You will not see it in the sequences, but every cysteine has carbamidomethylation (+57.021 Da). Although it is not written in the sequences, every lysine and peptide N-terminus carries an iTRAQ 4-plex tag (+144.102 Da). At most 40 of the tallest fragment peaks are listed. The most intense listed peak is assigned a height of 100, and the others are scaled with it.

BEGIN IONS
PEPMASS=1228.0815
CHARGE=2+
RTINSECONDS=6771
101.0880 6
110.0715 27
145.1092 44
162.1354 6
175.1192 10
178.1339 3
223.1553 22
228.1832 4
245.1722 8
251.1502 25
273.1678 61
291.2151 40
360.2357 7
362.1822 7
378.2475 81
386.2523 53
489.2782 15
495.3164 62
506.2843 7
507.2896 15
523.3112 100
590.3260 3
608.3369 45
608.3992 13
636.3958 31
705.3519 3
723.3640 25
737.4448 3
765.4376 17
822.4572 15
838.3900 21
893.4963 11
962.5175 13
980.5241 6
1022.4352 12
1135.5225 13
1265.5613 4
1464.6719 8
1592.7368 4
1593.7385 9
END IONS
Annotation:
m/z 523.3112: b3
m/z 378.2475: y2
m/z 495.3164: a3
m/z 273.1678: b1
m/z 386.2523: b2
m/z 608.3369: y4
m/z 145.1092: tag ion
m/z 291.2151: y1
m/z 636.3958: b4
m/z 110.0715: immonium H
m/z 723.3640: y5
m/z 251.1502: internal LH
m/z 223.1553: internal LH-CO
m/z 838.3900: y6
m/z 765.4376: b5
m/z 507.2896: y3
m/z 822.4572: b6
m/z 489.2782: y3-H2O
m/z 962.5175: b8-H2O
m/z 608.3992: a4
m/z 1135.5225: y9-H3PO4
m/z 1022.4352: y8-H3PO4
m/z 893.4963: b7
m/z 1464.6719: y12-H3PO4
m/z 245.1722: a1
m/z 360.2357: y2-H2O
m/z 506.2843: b3-NH3
m/z 980.5241: b8
m/z 1592.7368: y14-H3PO4
m/z 590.3260: y4-H2O
m/z 737.4448: a5
m/z 705.3519: y5-H2O
Best hit: QLHIEGASLELS[Phospho]DDDTESK
Confidence: very high
Modifications: phosphorylation on S12
Calculated monoisotopic mass: 2454.1407 Da
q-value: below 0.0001
Taxon: Mus musculus
Neutral mass: 2454.148 Da

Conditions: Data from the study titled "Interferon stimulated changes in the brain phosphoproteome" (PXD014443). This one is from Mus musculus. Sample conditions: material: primary astrocytes; extract: singly phosphorylated peptides; fraction: 2. The proteins underwent trypsin digestion. What were the spectra measured on? Q Exactive.